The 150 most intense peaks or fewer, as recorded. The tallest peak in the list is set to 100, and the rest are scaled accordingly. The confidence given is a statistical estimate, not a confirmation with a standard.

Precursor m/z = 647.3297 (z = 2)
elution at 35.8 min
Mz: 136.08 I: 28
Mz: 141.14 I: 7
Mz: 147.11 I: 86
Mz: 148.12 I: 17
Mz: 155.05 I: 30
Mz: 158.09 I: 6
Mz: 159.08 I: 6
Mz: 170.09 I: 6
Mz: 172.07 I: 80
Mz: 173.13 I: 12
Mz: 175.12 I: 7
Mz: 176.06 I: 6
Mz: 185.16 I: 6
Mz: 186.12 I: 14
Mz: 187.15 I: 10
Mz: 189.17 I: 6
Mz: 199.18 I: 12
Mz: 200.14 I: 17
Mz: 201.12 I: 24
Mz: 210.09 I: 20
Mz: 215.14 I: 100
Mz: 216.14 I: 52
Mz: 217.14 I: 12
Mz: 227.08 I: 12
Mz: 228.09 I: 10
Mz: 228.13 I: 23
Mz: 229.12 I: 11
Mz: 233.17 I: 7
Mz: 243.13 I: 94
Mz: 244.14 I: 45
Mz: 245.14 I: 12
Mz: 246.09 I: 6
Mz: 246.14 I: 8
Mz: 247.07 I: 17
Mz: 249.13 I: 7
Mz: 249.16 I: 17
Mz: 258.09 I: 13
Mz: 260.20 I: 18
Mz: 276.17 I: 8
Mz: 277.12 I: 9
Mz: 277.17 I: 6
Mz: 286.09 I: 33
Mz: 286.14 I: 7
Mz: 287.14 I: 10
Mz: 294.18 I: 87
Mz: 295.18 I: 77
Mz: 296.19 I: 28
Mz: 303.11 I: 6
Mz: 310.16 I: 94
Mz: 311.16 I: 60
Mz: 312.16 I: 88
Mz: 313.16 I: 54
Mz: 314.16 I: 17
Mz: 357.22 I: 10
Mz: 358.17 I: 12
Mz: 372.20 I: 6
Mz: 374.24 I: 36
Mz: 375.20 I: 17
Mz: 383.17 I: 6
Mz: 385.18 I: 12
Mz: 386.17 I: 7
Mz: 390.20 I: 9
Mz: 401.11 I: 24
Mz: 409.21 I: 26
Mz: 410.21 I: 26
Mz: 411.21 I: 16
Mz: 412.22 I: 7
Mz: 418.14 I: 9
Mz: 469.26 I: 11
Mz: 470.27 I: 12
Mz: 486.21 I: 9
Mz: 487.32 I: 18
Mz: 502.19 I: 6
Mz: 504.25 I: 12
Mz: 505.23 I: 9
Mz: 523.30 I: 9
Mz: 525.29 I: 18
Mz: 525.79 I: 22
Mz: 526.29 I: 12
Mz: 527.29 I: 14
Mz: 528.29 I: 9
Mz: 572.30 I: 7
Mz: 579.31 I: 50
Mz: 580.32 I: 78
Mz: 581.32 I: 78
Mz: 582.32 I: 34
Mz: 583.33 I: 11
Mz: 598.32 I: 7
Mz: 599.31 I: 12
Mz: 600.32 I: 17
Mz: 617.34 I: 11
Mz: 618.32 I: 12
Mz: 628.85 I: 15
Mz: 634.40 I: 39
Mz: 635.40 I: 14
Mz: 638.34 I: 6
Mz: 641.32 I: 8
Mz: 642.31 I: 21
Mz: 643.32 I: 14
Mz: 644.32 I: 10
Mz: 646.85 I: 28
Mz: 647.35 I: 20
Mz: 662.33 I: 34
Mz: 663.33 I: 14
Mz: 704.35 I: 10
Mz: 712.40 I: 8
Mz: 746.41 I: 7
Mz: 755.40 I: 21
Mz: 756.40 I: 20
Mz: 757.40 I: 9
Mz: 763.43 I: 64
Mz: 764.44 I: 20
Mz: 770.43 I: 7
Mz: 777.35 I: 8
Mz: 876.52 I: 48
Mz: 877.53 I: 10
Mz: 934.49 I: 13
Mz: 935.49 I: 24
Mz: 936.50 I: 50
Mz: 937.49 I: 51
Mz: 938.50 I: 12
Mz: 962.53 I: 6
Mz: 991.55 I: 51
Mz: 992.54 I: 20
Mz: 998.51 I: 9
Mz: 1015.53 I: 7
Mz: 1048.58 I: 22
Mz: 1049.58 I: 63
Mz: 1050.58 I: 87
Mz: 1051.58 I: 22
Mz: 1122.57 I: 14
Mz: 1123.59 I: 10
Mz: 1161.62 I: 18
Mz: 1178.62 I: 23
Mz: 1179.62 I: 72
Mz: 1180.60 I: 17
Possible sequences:
1) GNMDIEFLNIK (confidence 0.99)
PTMs: none; Chemical formula: C57H92N14O18S; Calculated monoisotopic mass: 1292.6435 Da; Mass error: +1.1 ppm; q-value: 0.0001; Order not shown by the fragments: G1-N2
Fragment annotation: 147.11 = y1; 148.12 = y1 13C; 155.05 = b2-NH3; 172.07 = b2; 260.20 = y2; 286.09 = b3-NH3; 303.11 = b3; 372.20 = int IEF-H2O; 374.24 = y3; 375.20 = int FLN; 390.20 = int IEF; 401.11 = b4-NH3; 418.14 = b4; 487.32 = y4; 504.25 = int EFLN; 634.40 = y5; 635.40 = y5 13C; 746.41 = y6-NH3; 763.43 = y6; 764.44 = y6 13C; 876.52 = y7; 991.55 = y8; 992.54 = y8 13C

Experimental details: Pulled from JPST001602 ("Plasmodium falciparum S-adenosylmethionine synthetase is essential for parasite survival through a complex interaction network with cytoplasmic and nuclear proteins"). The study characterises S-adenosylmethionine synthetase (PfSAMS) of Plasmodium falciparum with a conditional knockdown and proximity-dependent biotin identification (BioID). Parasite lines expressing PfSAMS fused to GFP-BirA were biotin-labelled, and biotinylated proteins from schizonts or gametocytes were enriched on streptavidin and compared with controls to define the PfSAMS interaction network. The sample: organism: Plasmodium falciparum; strain: NF54; extract: streptavidin pull-down of biotinylated proteins; method: nanoLC-MS/MS Orbitrap Exploris 480 DDA positive mode. The proteins had been digested by trypsin. Fragmentation = HCD.